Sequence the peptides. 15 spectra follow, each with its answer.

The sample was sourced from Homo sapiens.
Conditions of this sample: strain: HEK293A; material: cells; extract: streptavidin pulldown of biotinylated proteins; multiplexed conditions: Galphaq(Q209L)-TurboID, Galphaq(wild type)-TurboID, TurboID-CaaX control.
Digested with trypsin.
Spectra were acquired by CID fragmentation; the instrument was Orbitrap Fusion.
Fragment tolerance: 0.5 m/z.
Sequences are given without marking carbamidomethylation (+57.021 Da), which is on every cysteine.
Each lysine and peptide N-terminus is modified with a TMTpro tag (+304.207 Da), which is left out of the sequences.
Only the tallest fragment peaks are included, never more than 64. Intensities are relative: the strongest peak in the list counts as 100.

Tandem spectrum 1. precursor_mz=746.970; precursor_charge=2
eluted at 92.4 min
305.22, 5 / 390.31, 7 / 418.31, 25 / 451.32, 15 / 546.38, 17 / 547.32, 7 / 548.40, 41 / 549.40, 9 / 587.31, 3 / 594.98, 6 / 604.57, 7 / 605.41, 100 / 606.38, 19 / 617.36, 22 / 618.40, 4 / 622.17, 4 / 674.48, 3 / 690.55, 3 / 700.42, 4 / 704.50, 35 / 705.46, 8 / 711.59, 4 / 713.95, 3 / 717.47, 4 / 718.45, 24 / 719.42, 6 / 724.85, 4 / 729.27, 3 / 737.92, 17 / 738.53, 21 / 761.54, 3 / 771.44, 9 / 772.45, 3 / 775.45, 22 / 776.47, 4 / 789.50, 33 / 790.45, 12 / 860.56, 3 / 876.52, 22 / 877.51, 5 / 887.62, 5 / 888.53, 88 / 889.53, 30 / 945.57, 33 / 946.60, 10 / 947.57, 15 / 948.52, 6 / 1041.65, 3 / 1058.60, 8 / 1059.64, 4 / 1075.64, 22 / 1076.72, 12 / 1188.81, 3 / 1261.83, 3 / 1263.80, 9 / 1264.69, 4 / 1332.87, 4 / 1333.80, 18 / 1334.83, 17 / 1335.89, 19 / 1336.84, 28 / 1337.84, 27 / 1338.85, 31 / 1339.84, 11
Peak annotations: 451.32 is y1, 548.40 is y2, 605.41 is y3, 704.50 is y4, 775.45 is y5, 876.52 is y6, 947.57 is y7, 1075.64 is y8, 418.31 is b1, 546.38 is b2, 617.36 is b3, 718.45 is b4, 789.50 is b5, 888.53 is b6, 945.57 is b7, 587.31 is y3-H2O, 1058.60 is y8-NH3, 700.42 is b4-H2O, 771.44 is b5-H2O, 390.31 is a1, 690.55 is a4, 761.54 is a5, 860.56 is a6, 737.92 is parent-H2O^2+, 547.32 is b2 13C, 549.40 is y2 13C, 606.38 is y3 13C, 618.40 is b3 13C, 705.46 is y4 13C, 719.42 is b4 13C, 776.47 is y5 13C, 790.45 is b5 13C, 877.51 is y6 13C, 889.53 is b6 13C, 946.60 is b7 13C, 948.52 is y7 13C, 1059.64 is y8-NH3 13C, 1076.72 is y8 13C
Peptide candidates:
  LQATAVGPK - 99%
Protein: Amyloid beta precursor protein binding family B member 1 (APBB1, O00213) | Species: Homo sapiens | Order not shown by the fragments: none

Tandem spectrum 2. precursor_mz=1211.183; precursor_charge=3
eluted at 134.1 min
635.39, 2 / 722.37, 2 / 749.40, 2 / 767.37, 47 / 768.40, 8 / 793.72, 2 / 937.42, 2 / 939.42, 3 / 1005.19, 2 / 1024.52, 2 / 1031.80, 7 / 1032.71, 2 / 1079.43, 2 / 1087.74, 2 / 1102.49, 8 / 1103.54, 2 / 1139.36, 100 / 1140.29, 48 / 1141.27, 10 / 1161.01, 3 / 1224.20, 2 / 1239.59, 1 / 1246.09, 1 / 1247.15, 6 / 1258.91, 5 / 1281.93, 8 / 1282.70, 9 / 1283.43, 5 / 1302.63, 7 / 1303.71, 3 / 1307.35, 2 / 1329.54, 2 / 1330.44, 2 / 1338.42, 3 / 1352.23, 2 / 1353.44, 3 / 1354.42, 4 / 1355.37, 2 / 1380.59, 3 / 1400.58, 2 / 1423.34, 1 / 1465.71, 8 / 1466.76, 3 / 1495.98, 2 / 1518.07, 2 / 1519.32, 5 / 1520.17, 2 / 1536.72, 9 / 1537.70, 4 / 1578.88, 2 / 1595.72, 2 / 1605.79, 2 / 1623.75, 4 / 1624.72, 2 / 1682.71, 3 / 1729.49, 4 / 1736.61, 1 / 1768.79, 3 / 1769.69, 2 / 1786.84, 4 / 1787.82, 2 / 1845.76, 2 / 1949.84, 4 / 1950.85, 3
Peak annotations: 767.37 is y6, 939.42 is y8, 1102.49 is y9, 1380.59 is y11, 1682.71 is y14, 1845.76 is y15, 1247.15 is y20^2+, 635.39 is b3, 722.37 is b4, 937.42 is b6, 1024.52 is b7, 1139.36 is b8, 1302.63 is b9, 1465.71 is b10, 1536.72 is b11, 1623.75 is b12, 1786.84 is b13, 1949.84 is b14, 1578.88 is b25^2+, 1729.49 is b27^2+, 1768.79 is b13-H2O, 768.40 is y6 13C, 1103.54 is y9 13C, 1140.29 is b8 13C, 1303.71 is b9 13C, 1466.76 is b10 13C, 1537.70 is b11 13C, 1624.72 is b12 13C, 1769.69 is b13-H2O 13C, 1787.82 is b13 13C, 1950.85 is b14 13C
Peptide candidates:
  SGWSSQSDYYASYYSSQYDYGDPGHWDR - 99%
Protein: Protein transport protein Sec16A (SEC16A, O15027) | Species: Homo sapiens | Order not shown by the fragments: S1-W3, S5-Q6, S15-Q17, Y18-D19, G21-D22, P23-H25, W26-D27

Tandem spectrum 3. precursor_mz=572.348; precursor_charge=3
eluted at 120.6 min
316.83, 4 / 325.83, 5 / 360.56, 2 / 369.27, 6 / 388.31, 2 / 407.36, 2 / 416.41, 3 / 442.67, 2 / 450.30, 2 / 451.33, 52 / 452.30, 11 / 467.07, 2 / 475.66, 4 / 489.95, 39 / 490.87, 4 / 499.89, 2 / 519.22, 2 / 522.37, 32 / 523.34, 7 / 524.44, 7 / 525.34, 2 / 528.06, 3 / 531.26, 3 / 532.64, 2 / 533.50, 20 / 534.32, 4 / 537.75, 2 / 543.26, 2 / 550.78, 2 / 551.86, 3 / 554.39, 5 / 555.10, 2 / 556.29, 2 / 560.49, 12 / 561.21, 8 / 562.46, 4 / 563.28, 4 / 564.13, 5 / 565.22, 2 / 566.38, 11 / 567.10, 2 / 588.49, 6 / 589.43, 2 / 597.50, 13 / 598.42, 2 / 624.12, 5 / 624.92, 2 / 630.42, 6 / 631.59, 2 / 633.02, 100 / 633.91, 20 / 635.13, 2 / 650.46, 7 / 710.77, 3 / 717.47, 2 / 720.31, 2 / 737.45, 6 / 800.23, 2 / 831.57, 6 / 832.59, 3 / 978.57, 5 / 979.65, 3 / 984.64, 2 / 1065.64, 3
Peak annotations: 451.33 is y1, 522.37 is y2, 650.46 is y3, 737.45 is y4, 369.27 is y4^2+, 442.67 is y5^2+, 630.42 is b3, 717.47 is b4, 831.57 is b5, 416.41 is b5^2+, 978.57 is b6, 489.95 is b6^2+, 1065.64 is b7, 533.50 is b7^2+, 597.50 is b8^2+, 633.02 is b9^2+, 566.38 is parent-H2O^3+, 452.30 is y1 13C, 523.34 is y2 13C, 631.59 is b3 13C, 832.59 is b5 13C, 979.65 is b6 13C
Peptide candidates:
  LIVSNFSQAK - 99%
Protein: Inactive tyrosine-protein kinase PEAK1 (PEAK1, Q9H792) | Species: Homo sapiens | Order not shown by the fragments: L1-V3

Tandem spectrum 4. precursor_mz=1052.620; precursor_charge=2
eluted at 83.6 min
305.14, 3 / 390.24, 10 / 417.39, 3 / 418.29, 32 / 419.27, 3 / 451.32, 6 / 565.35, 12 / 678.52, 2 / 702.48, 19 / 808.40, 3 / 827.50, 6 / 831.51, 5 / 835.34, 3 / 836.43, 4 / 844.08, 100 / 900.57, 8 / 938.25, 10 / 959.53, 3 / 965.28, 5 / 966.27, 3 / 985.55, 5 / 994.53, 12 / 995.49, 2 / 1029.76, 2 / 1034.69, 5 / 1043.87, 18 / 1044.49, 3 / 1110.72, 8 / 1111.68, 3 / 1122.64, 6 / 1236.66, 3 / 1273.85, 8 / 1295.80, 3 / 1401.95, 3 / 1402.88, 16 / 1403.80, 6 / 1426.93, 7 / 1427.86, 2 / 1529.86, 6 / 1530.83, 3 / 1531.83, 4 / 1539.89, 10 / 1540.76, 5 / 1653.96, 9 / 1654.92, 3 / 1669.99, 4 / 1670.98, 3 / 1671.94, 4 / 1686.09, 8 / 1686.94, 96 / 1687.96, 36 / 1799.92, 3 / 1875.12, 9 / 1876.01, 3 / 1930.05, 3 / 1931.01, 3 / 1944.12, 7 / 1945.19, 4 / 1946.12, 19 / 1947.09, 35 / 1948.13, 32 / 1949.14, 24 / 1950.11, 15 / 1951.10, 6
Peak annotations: 451.32 is y1, 565.35 is y2, 702.48 is y3, 831.51 is y4, 994.53 is y5, 1426.93 is y6, 1686.94 is y8, 844.08 is y8^2+, 418.29 is b1, 678.52 is b3, 1110.72 is b4, 1273.85 is b5, 1402.88 is b6, 1539.89 is b7, 1653.96 is b8, 827.50 is b8^2+, 1669.99 is y8-NH3, 390.24 is a1, 1043.87 is parent-H2O^2+, 419.27 is b1 13C, 995.49 is y5 13C, 1111.68 is b4 13C, 1403.80 is b6 13C, 1427.86 is y6 13C, 1540.76 is b7 13C, 1654.92 is b8 13C, 1670.98 is y8-NH3 13C, 1687.96 is y8 13C
Peptide candidates:
  IPYKYEHNK - 99%
Protein: Guanine nucleotide-binding protein G(q) subunit alpha (GNAQ, P50148) | Species: Homo sapiens | Order not shown by the fragments: P2-Y3

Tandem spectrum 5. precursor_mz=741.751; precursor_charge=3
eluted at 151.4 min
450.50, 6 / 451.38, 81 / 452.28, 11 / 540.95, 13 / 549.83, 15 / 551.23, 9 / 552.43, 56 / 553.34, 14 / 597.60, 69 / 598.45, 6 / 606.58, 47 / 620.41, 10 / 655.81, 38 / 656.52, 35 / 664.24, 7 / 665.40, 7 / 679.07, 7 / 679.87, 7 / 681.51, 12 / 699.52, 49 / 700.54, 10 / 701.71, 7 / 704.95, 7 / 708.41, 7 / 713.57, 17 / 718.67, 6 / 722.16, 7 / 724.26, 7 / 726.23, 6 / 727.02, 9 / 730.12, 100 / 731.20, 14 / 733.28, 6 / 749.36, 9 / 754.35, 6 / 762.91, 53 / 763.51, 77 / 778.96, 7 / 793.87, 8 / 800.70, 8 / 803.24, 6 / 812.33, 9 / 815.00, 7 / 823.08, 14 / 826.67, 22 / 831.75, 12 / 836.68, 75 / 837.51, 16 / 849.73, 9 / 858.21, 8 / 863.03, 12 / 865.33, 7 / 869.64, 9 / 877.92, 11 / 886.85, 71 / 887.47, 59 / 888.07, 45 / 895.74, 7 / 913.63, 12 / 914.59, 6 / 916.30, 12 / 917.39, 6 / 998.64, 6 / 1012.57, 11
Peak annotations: 451.38 is y1, 552.43 is y2, 699.52 is y3, 913.63 is y5, 1012.57 is y6, 869.64 is b5, 549.83 is b7^2+, 606.58 is b8^2+, 655.81 is b9^2+, 713.57 is b10^2+, 762.91 is b11^2+, 836.68 is b12^2+, 886.85 is b13^2+, 681.51 is y3-H2O, 540.95 is b7-H2O^2+, 597.60 is b8-H2O^2+, 452.28 is y1 13C, 553.34 is y2 13C, 700.54 is y3 13C, 914.59 is y5 13C
Peptide candidates:
  GSCFIQTLVDVFTK - 99%
Protein: Caspase-14 (CASP14, P31944) | Species: Homo sapiens | Order not shown by the fragments: G1-I5, Q6-T7

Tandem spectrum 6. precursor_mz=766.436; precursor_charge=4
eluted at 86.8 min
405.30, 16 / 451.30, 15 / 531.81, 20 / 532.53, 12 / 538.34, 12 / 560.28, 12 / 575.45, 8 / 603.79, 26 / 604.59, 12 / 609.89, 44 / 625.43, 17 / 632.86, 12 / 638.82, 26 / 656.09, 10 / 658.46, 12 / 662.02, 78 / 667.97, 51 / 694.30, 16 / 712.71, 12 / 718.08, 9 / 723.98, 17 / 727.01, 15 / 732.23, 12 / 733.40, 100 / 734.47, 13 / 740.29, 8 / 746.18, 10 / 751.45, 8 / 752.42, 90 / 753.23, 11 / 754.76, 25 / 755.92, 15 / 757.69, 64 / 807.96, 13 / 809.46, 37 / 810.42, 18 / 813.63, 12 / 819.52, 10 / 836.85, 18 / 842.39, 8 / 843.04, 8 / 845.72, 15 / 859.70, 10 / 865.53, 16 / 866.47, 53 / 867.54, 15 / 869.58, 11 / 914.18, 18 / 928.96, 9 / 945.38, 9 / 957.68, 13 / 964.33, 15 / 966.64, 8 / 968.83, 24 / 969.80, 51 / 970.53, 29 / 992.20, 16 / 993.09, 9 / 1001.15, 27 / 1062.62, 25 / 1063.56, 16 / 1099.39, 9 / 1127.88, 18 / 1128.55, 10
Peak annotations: 451.30 is y1, 538.34 is y2, 625.43 is y3, 809.46 is y5, 866.47 is y6, 1062.62 is y8, 928.96 is y16^2+, 845.72 is b11^2+, 914.18 is b12^2+, 609.89 is b12^3+, 957.68 is b13^2+, 1001.15 is b14^2+, 667.97 is b14^3+, 1099.39 is b16^2+, 733.40 is b16^3+, 1127.88 is b17^2+, 752.42 is b17^3+, 842.39 is b20^3+, 810.42 is y5 13C, 867.54 is y6 13C, 1063.56 is y8 13C
Peptide candidates:
  ALPTSKPEGSLHSSPVGPSSSK - 99%
Protein: Zinc finger CCCH domain-containing protein 4 (ZC3H4, Q9UPT8) | Species: Homo sapiens | Order not shown by the fragments: A1-K6, P7-L11, P15-V16, P18-S19

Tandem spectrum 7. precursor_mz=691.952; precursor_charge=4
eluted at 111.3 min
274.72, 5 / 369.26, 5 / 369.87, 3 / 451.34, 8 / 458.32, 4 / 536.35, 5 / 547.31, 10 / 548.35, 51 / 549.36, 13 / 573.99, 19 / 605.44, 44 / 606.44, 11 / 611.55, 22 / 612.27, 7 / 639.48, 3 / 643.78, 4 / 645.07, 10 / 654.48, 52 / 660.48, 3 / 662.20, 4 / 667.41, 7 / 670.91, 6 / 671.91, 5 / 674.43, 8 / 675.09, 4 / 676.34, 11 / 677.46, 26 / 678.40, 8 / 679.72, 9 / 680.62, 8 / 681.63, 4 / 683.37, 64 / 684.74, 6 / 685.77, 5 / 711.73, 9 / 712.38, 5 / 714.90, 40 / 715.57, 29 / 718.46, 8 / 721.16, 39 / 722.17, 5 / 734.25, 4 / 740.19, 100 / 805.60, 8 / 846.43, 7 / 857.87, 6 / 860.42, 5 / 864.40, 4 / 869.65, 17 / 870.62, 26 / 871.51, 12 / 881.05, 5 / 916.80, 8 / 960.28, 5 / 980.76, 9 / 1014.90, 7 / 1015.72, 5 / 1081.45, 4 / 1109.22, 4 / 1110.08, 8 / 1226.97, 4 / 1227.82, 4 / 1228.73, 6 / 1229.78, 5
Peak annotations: 451.34 is y1, 548.35 is y2, 274.72 is y2^2+, 605.44 is y3, 718.46 is y4, 805.60 is y5, 369.26 is b1^2+, 573.99 is b7^3+, 916.80 is b8^2+, 611.55 is b8^3+, 980.76 is b9^2+, 654.48 is b9^3+, 683.37 is b10^3+, 721.16 is b11^3+, 1109.22 is b12^2+, 740.19 is b12^3+, 549.36 is y2 13C, 606.44 is y3 13C
Peptide candidates:
  KPEKPLILQSLGPK - 99%
Protein: CD2-associated protein (CD2AP, Q9Y5K6) | Species: Homo sapiens | Order not shown by the fragments: P2-I7

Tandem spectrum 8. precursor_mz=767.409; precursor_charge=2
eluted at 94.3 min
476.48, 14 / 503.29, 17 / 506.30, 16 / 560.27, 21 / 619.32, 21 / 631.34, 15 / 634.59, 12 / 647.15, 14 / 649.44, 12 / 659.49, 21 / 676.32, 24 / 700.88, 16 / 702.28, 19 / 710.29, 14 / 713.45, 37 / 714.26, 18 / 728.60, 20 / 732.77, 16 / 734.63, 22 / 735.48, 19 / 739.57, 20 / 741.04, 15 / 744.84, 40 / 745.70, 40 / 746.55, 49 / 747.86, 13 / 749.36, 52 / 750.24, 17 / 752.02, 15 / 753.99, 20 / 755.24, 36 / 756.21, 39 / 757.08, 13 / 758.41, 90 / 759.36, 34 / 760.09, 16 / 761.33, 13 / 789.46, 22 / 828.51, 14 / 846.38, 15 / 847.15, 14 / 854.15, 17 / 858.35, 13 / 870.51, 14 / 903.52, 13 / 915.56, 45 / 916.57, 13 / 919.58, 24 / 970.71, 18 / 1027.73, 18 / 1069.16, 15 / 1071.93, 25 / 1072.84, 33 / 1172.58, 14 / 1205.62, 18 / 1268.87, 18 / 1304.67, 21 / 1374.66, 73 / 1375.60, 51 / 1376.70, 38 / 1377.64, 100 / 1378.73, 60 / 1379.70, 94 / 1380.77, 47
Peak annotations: 631.34 is y7, 858.35 is y10, 915.56 is y11, 1172.58 is y14, 506.30 is b3, 619.32 is b4, 676.32 is b5, 789.46 is b6, 846.38 is b7, 903.52 is b8, 1205.62 is b12, 828.51 is b7-H2O, 758.41 is parent-H2O^2+, 916.57 is y11 13C
Peptide candidates:
  GGSLGLGGGGGMGPR - 99%
Protein: Ephrin-B3 (EFNB3, Q15768) | Species: Homo sapiens | Order not shown by the fragments: G2-S3, G9-M12, G13-R15

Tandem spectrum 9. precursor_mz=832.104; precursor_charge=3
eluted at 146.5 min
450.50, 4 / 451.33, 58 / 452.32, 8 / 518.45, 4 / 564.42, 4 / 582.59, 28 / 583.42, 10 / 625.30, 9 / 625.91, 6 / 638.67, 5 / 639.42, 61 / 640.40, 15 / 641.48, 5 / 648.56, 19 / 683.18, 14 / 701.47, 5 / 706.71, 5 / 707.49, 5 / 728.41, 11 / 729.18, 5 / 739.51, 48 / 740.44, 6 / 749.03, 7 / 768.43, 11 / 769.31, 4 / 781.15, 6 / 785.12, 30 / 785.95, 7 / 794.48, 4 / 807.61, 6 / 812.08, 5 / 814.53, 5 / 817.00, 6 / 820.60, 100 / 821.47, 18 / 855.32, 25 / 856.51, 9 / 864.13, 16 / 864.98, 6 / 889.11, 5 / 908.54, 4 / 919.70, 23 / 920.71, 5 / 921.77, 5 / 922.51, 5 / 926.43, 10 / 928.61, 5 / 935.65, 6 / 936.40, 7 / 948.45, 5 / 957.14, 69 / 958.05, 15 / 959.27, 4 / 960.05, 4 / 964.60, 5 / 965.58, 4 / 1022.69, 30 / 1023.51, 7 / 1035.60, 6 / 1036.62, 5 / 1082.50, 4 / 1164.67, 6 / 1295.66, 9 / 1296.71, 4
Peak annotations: 451.33 is y1, 639.42 is y3, 768.43 is y4, 926.43 is y6, 960.05 is y14^2+, 964.60 is b6, 1035.60 is b7, 1164.67 is b8, 1295.66 is b9, 648.56 is b9^2+, 728.41 is b10^2+, 785.12 is b11^2+, 820.60 is b12^2+, 864.13 is b13^2+, 928.61 is b14^2+, 957.14 is b15^2+, 1022.69 is b16^2+, 908.54 is y6-H2O, 919.70 is b14-H2O^2+, 452.32 is y1 13C, 640.40 is y3 13C, 769.31 is y4 13C, 1036.62 is b7 13C, 1296.71 is b9 13C
Peptide candidates:
  SALFQLAEMCLASEGMK - 99%
Protein: HMG box transcription factor BBX (BBX, Q8WY36) | Species: Homo sapiens | Order not shown by the fragments: S1-L3, F4-L6

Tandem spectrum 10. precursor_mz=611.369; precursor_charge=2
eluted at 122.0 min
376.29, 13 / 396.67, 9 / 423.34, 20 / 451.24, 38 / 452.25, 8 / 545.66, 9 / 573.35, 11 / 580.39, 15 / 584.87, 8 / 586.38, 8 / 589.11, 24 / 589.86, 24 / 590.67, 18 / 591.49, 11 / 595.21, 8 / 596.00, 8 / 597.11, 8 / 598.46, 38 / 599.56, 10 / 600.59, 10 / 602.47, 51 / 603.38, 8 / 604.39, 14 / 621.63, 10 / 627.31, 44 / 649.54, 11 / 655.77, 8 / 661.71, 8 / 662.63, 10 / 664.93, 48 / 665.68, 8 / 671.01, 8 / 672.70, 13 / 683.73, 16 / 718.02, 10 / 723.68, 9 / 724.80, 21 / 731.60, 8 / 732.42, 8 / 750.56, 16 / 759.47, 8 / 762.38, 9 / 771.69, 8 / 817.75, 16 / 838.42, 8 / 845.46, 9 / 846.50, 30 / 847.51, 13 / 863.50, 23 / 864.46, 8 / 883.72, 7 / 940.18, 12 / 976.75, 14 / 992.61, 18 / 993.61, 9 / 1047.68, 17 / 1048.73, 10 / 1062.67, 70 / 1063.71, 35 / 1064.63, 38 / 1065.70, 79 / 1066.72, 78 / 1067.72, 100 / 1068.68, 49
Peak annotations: 573.35 is y5, 759.47 is y6, 846.50 is y7, 376.29 is b1, 649.54 is b3, 750.56 is b4, 863.50 is b5, 976.75 is b6, 1047.68 is b7, 732.42 is b4-H2O, 845.46 is b5-H2O, 602.47 is parent-H2O^2+, 847.51 is y7 13C, 864.46 is b5 13C, 1048.73 is b7 13C
Peptide candidates:
  ASWTLLAR - 90%
Protein: Cell surface hyaluronidase CEMIP2 (CEMIP2, Q9UHN6) | Species: Homo sapiens | Order not shown by the fragments: none

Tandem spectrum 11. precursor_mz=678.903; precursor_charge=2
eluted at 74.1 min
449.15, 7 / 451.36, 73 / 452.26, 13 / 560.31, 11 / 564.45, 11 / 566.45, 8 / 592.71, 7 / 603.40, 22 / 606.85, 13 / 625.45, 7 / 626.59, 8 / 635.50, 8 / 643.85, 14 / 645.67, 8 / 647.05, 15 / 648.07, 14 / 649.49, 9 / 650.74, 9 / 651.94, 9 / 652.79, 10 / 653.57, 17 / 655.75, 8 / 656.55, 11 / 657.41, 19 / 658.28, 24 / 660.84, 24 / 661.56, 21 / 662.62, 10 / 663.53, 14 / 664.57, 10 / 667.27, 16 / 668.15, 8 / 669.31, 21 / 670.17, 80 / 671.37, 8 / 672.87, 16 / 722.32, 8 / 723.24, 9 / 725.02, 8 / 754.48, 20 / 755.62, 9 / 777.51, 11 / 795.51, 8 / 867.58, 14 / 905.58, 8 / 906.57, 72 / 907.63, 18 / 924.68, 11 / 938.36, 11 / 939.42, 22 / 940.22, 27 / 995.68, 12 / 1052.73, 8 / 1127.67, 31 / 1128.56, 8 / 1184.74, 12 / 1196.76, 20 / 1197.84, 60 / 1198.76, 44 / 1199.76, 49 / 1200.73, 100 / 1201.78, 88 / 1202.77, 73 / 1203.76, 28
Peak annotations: 451.36 is y1, 566.45 is y2, 754.48 is y4, 867.58 is y5, 995.68 is y6, 603.40 is b3, 906.57 is b6, 670.17 is parent-H2O^2+, 452.26 is y1 13C, 755.62 is y4 13C, 907.63 is b6 13C
Peptide candidates:
  GQITSDK - 99%
Protein: Potassium voltage-gated channel subfamily KQT member 5 (KCNQ5, Q9NR82) | Species: Homo sapiens | Order not shown by the fragments: T4-S5

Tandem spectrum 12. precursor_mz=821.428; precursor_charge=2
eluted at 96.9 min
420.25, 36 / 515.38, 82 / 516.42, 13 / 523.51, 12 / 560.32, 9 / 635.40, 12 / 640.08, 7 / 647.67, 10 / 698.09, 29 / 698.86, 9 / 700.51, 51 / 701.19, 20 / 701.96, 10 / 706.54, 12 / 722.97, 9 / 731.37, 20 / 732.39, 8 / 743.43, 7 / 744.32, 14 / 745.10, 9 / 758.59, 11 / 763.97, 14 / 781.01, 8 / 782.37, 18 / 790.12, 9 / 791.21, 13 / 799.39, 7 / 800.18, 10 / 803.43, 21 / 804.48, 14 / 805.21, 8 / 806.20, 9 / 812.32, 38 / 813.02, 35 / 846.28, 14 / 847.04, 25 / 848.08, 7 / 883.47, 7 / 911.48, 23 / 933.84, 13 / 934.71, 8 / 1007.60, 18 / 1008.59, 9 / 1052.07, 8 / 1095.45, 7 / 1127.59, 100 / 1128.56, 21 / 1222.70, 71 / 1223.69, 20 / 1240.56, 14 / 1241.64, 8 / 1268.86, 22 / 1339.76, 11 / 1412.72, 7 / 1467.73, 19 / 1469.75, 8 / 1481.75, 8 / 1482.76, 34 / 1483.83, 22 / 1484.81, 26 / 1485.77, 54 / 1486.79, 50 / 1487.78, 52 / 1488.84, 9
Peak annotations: 515.38 is y4, 731.37 is y6, 1007.60 is y8, 1222.70 is y10, 420.25 is b1, 635.40 is b3, 782.37 is b4, 911.48 is b5, 1127.59 is b7, 1240.56 is b8, 1339.76 is b9, 1467.73 is b10, 883.47 is a5, 812.32 is parent-H2O^2+, 516.42 is y4 13C, 732.39 is y6 13C, 1008.59 is y8 13C, 1128.56 is b7 13C, 1223.69 is y10 13C, 1241.64 is b8 13C
Peptide candidates:
  DSQFETDIVQR - 99%
Protein: A-kinase anchor protein 9 (AKAP9, Q99996) | Species: Homo sapiens | Order not shown by the fragments: S2-Q3, T6-D7

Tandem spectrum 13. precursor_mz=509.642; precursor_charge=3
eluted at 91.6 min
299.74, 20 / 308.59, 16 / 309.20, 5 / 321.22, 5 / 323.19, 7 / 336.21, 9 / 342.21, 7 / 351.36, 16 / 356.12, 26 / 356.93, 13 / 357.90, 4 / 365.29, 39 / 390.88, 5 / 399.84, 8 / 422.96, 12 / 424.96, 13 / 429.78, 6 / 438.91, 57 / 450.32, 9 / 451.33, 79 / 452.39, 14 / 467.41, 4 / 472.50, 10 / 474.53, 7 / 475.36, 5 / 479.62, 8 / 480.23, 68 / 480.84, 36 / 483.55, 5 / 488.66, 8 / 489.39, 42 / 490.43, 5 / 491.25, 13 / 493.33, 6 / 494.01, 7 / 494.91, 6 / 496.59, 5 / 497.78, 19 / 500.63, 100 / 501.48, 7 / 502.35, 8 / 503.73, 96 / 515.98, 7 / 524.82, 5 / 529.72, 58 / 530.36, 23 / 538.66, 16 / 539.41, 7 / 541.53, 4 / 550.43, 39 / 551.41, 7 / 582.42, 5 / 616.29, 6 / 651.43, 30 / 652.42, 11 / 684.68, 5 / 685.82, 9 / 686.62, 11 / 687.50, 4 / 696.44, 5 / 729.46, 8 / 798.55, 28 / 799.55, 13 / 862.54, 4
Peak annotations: 451.33 is y1, 550.43 is y2, 651.43 is y3, 798.55 is y4, 399.84 is y4^2+, 616.29 is b3, 729.46 is b4, 365.29 is b4^2+, 438.91 is b5^2+, 489.39 is b6^2+, 503.73 is parent-H2O^3+, 452.39 is y1 13C, 551.41 is y2 13C, 652.42 is y3 13C, 799.55 is y4 13C
Peptide candidates:
  SHSIFTVK - 99%
Protein: Kinesin-like protein KIF20B (KIF20B, Q96Q89) | Species: Homo sapiens | Order not shown by the fragments: S1-S3

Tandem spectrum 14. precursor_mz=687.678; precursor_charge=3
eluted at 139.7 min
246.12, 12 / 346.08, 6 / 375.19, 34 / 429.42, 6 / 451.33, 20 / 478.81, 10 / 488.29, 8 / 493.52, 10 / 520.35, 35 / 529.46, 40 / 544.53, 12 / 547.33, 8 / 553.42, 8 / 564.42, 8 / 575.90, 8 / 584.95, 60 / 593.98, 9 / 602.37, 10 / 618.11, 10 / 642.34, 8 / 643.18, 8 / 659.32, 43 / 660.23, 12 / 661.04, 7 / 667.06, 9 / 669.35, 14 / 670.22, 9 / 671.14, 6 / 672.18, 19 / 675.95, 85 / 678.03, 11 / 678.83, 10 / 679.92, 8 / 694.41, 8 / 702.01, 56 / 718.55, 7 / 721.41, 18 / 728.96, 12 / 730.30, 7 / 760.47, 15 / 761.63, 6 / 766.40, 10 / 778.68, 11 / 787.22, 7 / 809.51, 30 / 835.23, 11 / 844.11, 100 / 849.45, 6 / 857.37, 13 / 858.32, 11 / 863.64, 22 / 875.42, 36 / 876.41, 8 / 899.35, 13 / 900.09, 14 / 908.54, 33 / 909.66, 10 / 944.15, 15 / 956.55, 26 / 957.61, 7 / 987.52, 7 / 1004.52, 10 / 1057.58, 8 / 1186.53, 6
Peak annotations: 246.12 is y2, 375.19 is y3, 488.29 is y4, 602.37 is y5, 659.32 is y6, 760.47 is y7, 875.42 is y8, 1004.52 is y9, 553.42 is y10^2+, 547.33 is b2, 694.41 is b3, 809.51 is b4, 956.55 is b5, 1057.58 is b6, 1186.53 is b7, 593.98 is b7^2+, 702.01 is b9^2+, 730.30 is b10^2+, 787.22 is b11^2+, 844.11 is b12^2+, 908.54 is b13^2+, 944.15 is b14^2+, 857.37 is y8-H2O, 429.42 is y8-H2O^2+, 987.52 is y9-NH3, 584.95 is b7-H2O^2+, 721.41 is b10-H2O^2+, 529.46 is b6^2+ or b2-H2O, 642.34 is y6-NH3 or b8-H2O^2+, 660.23 is y6 13C, 761.63 is y7 13C, 876.41 is y8 13C, 957.61 is b5 13C
Peptide candidates:
  LEFDFTEDTGNIEAR - 99%
Protein: Transforming acidic coiled-coil-containing protein 1 (TACC1, O75410) | Species: Homo sapiens | Order not shown by the fragments: L1-E2

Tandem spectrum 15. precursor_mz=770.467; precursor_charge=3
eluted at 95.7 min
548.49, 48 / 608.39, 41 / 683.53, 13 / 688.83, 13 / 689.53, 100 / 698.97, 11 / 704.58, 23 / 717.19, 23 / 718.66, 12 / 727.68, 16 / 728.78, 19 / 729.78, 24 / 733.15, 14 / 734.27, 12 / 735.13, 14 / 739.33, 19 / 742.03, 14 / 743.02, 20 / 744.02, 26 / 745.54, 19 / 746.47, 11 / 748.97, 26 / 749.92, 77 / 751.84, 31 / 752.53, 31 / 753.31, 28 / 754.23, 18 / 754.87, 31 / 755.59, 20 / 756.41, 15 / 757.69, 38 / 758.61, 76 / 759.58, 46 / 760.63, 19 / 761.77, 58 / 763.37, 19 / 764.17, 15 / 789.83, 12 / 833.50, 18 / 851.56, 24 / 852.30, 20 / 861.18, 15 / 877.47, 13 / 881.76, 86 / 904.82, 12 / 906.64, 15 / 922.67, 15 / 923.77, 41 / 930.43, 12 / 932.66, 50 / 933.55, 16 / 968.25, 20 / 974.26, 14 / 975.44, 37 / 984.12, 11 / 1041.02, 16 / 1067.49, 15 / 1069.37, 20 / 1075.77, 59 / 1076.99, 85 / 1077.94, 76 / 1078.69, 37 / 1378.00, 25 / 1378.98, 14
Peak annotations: 548.49 is y2, 1378.00 is y8, 689.53 is y8^2+, 739.33 is y9^2+, 851.56 is y11^2+, 608.39 is b3, 833.50 is b5, 932.66 is b6, 881.76 is b12^2+, 930.43 is b13^2+, 933.55 is b6 13C, 1378.98 is y8 13C
Peptide candidates:
  ATMPQVPGGSVKPK - 90%
Protein: NHS-like protein 1 (NHSL1, Q5SYE7) | Species: Homo sapiens | Order not shown by the fragments: A1-M3, P4-Q5, P7-K12